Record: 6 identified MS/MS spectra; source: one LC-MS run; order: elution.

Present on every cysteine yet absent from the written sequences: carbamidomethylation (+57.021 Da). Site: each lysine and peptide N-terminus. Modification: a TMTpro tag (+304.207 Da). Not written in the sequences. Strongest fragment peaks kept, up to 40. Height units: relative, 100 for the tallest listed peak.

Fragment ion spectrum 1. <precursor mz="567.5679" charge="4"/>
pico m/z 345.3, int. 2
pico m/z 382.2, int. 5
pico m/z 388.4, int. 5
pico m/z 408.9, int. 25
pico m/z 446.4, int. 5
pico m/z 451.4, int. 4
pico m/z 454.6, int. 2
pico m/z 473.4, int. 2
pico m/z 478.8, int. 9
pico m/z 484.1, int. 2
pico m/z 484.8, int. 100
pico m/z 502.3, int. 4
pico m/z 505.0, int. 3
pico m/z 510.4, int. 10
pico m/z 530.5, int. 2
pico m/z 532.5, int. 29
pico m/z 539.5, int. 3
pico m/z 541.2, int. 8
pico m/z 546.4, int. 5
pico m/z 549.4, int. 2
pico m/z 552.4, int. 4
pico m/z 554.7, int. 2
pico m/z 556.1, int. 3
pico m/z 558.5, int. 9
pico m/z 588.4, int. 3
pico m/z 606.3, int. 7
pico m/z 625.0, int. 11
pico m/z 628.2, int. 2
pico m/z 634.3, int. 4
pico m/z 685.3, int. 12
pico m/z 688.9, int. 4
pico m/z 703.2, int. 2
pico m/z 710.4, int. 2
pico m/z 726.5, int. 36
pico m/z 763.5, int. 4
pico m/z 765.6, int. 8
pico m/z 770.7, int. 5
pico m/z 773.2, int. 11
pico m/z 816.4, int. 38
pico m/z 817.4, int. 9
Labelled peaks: [(816.4, "y7"), (408.9, "y7 2+"), (625.0, "y8 2+ +K"), (688.9, "y9 2+ +Q"), (634.3, "b3 +SIE"), (763.5, "b4 +E"), (510.4, "b6 2+ +QQ"), (726.5, "b7 2+ +K")]
Rank 1: SIEEQQKPLTDSQR
Probability correct: 99%
Alternatives: none
Error: +0.5 ppm
Observed mass: 2266.242 Da
Stretches of unproven order: S1-E3, P8-R14

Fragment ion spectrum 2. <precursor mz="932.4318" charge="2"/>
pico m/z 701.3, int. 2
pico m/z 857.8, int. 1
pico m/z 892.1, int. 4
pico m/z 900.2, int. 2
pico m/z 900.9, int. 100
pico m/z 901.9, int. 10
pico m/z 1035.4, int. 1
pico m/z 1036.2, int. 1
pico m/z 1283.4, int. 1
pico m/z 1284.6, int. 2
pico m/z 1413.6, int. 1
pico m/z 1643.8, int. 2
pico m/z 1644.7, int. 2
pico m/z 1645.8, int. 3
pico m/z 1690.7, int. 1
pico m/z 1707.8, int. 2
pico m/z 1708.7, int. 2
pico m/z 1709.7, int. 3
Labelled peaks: nothing assigned
Rank 1: M[+15.9949]EFTSSCPNVSER
Probability correct: 90%
Alternatives: none
Error: +1.5 ppm
From protein: Beta-crystallin A1 (Cryba1, P02525)
Residues: 29-41
Observed mass: 1862.849 Da
Stretches of unproven order: M1-R13

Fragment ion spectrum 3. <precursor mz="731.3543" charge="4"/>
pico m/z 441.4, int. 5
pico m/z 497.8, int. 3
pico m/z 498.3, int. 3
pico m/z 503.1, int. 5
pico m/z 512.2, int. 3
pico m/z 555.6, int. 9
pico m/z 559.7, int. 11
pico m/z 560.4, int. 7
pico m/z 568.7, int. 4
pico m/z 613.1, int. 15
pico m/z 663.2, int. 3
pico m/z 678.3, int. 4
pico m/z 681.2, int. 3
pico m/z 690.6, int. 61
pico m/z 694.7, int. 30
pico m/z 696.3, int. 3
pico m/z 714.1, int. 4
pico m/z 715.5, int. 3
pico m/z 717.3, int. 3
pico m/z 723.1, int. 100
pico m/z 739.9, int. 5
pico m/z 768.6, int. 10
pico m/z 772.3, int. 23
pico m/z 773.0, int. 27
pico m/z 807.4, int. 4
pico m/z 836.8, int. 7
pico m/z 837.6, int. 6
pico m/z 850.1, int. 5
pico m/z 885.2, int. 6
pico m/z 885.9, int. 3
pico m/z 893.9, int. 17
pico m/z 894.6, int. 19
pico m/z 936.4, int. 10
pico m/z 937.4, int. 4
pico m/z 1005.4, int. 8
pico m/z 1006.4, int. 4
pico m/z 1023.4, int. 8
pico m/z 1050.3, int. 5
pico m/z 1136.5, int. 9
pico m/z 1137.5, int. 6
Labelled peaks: [(441.4, "y5 2+"), (497.8, "y6 2+ +I"), (555.6, "y7 2+ +D"), (613.1, "y8 2+ +D"), (694.7, "y9 2+ +Y"), (723.1, "y10 2+ +G"), (772.3, "y11 2+ +V"), (836.8, "y12 2+ +E"), (893.9, "y13 2+ +N"), (678.3, "b3 +EDE"), (936.4, "b5 +EE"), (1023.4, "b6 +S"), (1136.5, "b7 +L"), (690.6, "b9 2+ +NE"), (739.9, "b10 2+ +V"), (768.6, "b11 2+ +G"), (850.1, "b12 2+ +Y"), (1005.4, "b6-H2O"), (937.4, "b5 iso1"), (1006.4, "b6-H2O iso1"), (1137.5, "b7 iso1")]
Rank 1: EDEEESLNEVGYDDIGGCRK
Probability correct: 99%
Alternatives: none
Error: +1.2 ppm
From protein: Transitional endoplasmic reticulum ATPase (Vcp, Q01853)
Residues: 192-211
Observed mass: 2921.388 Da
Stretches of unproven order: E1-E3, G16-K20

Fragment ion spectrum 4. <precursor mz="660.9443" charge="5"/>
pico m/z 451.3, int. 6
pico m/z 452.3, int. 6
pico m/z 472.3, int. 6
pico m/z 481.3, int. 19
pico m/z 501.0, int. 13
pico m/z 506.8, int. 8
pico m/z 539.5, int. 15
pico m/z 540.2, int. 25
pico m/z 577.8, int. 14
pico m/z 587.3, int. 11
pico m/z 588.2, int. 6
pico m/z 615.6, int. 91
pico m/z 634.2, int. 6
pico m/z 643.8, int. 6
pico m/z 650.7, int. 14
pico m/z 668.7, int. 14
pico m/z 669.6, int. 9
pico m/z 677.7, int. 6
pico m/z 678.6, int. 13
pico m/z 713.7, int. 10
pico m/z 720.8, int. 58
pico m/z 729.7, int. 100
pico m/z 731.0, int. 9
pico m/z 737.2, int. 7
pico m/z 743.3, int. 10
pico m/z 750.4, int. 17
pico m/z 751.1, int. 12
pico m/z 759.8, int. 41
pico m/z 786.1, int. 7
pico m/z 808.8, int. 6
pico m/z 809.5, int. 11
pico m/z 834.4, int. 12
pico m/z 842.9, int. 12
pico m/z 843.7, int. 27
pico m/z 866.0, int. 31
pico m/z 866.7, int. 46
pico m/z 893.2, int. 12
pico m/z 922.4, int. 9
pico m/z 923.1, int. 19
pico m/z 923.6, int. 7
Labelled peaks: [(472.3, "y4"), (587.3, "y5 +D"), (729.7, "y13 2+"), (786.1, "y14 2+ +L"), (842.9, "y15 2+ +N"), (634.2, "b9 2+"), (759.8, "b11 2+ +SY"), (866.0, "b13 2+ +VN"), (922.4, "b14 2+ +L")]
Rank 1: ADHQPLTEASYVNLPTIALCNTDSPLR
Probability correct: 90%
Alternatives: none
Error: +2.1 ppm
From protein: Small ribosomal subunit protein uS2 (Rpsa, P14206)
Residues: 129-155
Observed mass: 3299.685 Da
Stretches of unproven order: A1-A9, S10-Y11, P15-T22, S24-R27

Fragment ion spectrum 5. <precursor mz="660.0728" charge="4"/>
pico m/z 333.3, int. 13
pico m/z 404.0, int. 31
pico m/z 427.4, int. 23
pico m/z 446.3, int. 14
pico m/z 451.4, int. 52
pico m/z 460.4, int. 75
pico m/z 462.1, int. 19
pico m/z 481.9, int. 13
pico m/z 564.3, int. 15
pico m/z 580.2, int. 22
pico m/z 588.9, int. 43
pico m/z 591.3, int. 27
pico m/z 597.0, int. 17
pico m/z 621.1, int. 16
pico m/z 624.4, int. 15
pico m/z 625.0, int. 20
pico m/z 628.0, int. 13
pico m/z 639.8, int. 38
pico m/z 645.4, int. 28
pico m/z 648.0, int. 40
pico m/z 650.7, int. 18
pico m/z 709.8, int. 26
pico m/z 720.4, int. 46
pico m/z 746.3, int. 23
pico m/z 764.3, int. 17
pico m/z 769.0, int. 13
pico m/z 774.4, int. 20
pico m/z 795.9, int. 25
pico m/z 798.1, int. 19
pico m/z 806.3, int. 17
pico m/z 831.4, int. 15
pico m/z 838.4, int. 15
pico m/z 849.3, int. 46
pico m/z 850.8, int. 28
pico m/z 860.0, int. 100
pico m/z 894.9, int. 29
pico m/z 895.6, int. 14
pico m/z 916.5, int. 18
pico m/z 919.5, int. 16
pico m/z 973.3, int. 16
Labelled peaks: [(333.3, "y3 +SAR"), (462.1, "y4 +E"), (591.3, "y5 +E"), (720.4, "y6 +E"), (849.3, "y7 +E"), (481.9, "y8 2+ +L"), (795.9, "y13 2+"), (860.0, "y14 2+ +Q"), (916.5, "y15 2+ +I"), (564.3, "b2 +MQ"), (806.3, "b4 +QN"), (919.5, "b5 +I"), (460.4, "b5 2+"), (588.9, "b7 2+ +QE"), (709.8, "b9 2+ +LE"), (774.4, "b10 2+ +E"), (838.4, "b11 2+ +Q"), (894.9, "b12 2+ +L"), (831.4, "y7-H2O")]
Rank 1: MQQNIQELEEQLEEEESAR
Probability correct: 99%
Alternatives: none
Error: +2.3 ppm
From protein: Myosin-9 (Myh9, Q8VDD5)
Residues: 941-959
Observed mass: 2636.262 Da
Stretches of unproven order: M1-Q2, Q3-N4, L8-E9, S17-R19

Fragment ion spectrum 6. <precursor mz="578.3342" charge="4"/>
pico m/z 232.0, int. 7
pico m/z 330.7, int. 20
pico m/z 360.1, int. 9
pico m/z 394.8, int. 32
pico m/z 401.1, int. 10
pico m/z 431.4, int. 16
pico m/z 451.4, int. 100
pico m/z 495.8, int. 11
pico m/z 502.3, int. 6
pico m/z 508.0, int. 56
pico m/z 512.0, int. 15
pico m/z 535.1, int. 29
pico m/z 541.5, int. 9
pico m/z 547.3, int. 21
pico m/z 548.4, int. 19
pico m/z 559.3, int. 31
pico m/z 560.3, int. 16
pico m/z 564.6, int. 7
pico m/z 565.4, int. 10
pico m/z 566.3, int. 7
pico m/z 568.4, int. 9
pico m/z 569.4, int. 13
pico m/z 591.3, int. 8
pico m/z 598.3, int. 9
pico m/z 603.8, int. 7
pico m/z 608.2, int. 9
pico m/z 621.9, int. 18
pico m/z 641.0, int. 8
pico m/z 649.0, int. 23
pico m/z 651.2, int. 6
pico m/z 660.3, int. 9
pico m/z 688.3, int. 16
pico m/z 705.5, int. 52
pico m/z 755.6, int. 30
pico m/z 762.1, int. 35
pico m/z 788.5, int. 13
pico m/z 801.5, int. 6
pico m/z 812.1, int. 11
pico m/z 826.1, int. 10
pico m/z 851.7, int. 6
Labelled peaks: [(232.0, "y2 +GR"), (360.1, "y3 +Q"), (431.4, "y4 +A"), (502.3, "y5 +A"), (559.3, "y6 +G"), (688.3, "y7 +E"), (801.5, "y8 +I"), (535.1, "y11 2+ +PGI"), (591.3, "y12 2+ +L"), (649.0, "y13 2+ +D"), (705.5, "y14 2+ +L"), (762.1, "y15 2+ +L"), (826.1, "y16 2+ +Q"), (547.3, "b3 +GAN"), (660.3, "b4 +I"), (788.5, "b5 +Q"), (394.8, "b5 2+"), (451.4, "b6 2+ +L"), (508.0, "b7 2+ +L"), (565.4, "b8 2+ +D"), (755.6, "b12 2+"), (812.1, "b13 2+ +I")]
Rank 1: GANIQLLDLPGIIEGAAQGR
Probability correct: 99%
Alternatives: none
Error: +2.1 ppm
From protein: Developmentally-regulated GTP-binding protein 2 (Drg2, Q9QXB9)
Residues: 108-127
Observed mass: 2309.308 Da
Stretches of unproven order: G1-N3, P10-I12, G19-R20

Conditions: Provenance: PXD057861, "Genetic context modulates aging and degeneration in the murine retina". The sample was sourced from Mus musculus. Recorded for this sample: material: retina; mixed conditions: nine mouse strains at 4, 12 and 18 months, both sexes, plus pooled carrier channel. Digestion: trypsin. Instrument = Orbitrap Eclipse; fragmentation = CID. The fragment scans are low resolution (about ±0.5 m/z).